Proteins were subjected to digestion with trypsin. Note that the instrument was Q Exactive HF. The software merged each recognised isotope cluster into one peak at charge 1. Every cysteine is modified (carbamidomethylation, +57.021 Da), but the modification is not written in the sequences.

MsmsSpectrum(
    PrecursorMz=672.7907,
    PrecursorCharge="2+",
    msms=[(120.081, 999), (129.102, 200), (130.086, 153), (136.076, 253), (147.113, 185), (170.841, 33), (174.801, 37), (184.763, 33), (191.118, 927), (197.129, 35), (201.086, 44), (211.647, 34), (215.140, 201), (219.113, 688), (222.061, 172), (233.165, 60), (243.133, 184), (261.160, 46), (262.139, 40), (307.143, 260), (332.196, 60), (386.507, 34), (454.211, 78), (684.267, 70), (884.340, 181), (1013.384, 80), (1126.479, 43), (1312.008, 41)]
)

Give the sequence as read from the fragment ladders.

From precursor m/z 672.7907 and charge 2+, the neutral mass comes to 1343.567 Da.

y series, read from the C-terminus, starting from water plus a proton (19.018):
y1 147.113: +128.095 = K
y2 307.143: +160.030 = C(+57.02)
y3 454.211: +147.068 = F
y5 684.267: +230.056 = maybe D + D
y7 884.340: +200.073 = tentatively A + E, order unknown
y8 1013.384: +129.044 = E
y9 1126.479: +113.095 = L/I
Taking the last y ion from MH+ leaves 218.10 = tentatively A + F, order unknown

We read the b series from the N-terminus, starting from a proton (1.007):
b2 219.113: +218.106 = tentatively A + F, order unknown
b3 332.196: +113.083 = L/I

Putting the steps together: (218.106 Da)LE(200.073 Da)(230.056 Da)FCK. This is not a full sequence. L = Leu or Ile.

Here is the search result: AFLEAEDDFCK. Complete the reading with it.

The gap of 218.106 is AF, calculated 218.106.
The gap of 200.073 is AE, calculated 200.080.
The gap of 230.056 is DD, calculated 230.054.
Its calculated mass is 1343.570 Da, and the precursor gives 1343.567.

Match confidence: secure, 99%
Annotated peaks:
120.081	imm(F)
191.118	a2
219.113	b2
307.143	y2
215.140	internal LE-28
129.102	y1-18
147.113	y1
243.133	internal LE
884.340	y7
130.086	y1-17
1013.384	y8
454.211	y3
684.267	y5
332.196	b3
233.165	internal FL-28
261.160	internal FL
201.086	internal EA
1126.479	y9